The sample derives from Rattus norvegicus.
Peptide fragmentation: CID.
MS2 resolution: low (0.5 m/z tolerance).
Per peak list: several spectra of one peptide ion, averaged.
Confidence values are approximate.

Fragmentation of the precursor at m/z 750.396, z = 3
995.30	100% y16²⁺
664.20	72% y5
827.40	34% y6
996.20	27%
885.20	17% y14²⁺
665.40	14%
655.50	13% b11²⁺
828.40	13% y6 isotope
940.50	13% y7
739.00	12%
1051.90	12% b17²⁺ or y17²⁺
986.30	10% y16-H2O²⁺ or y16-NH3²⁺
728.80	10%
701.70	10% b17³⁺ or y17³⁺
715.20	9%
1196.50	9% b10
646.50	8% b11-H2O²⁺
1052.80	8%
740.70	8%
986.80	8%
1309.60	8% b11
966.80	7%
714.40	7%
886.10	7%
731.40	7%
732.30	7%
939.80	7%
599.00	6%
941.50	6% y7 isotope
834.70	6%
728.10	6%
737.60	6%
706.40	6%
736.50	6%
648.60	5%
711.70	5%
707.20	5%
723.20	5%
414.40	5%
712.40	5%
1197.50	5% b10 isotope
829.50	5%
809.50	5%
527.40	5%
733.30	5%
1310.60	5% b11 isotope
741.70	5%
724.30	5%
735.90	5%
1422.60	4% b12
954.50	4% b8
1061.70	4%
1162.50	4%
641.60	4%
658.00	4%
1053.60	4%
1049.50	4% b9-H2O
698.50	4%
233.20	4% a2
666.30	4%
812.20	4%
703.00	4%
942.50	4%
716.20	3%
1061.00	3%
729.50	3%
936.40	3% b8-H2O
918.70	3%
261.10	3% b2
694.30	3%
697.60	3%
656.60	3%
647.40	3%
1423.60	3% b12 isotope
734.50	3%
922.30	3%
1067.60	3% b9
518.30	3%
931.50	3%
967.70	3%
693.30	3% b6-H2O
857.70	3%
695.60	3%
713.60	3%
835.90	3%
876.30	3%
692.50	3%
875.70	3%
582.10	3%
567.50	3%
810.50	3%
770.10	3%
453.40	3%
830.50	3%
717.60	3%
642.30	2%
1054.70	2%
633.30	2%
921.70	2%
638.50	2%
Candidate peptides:
  FLGYTEKDIELLYPYKEK, confident
PTMs: none | Elemental formula: C108H161N21O31 | Monoisotopic mass: 2248.1667 Da | Taxon: Rattus norvegicus | Stretches of unproven order: F1-L2, G3-Y4, T5-D8, P14-K18